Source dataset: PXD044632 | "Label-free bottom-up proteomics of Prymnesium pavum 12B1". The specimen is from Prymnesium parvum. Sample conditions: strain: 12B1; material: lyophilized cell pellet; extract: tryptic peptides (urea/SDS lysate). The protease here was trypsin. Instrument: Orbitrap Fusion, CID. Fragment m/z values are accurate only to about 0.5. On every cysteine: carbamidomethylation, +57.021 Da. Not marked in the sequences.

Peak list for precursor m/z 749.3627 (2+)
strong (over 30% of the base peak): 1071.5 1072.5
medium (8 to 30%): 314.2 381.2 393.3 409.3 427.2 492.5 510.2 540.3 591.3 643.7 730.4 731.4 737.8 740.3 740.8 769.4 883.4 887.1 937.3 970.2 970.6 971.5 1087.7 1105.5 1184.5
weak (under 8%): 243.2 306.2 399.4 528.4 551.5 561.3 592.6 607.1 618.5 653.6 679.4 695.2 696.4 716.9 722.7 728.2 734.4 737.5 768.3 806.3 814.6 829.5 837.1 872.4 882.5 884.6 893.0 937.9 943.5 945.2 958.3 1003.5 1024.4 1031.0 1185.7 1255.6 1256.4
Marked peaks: y2 +MR (306.2), y3 +S (393.3), y4 +F (540.3), y6 +DL (768.3), y7 +D (883.4), y8 +S (970.6), y9 +T (1071.5), y10 +I (1184.5), y11 +A (1255.6), b2 +EL (243.2), b3 +A (314.2), b4 +I (427.2), b5 +T (528.4), b7 +SD (730.4), b10 +DLF (1105.5), b4-H2O (409.3), b5-H2O (510.2), b10-H2O (1087.7), a4 (399.4), prec-H2O^2 (740.3), y7+i (884.6), y8+i (971.5), y9+i (1072.5), y10+i (1185.7)
Putative IDs:
1) ELAITSDDLFSMR	99%
Explained intensity: 59%; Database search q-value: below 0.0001; Source protein: thioredoxin-disulfide reductase (NADPH) (AB1Y20_021600, A0AB34JJ53); Measured neutral mass: 1496.711 Da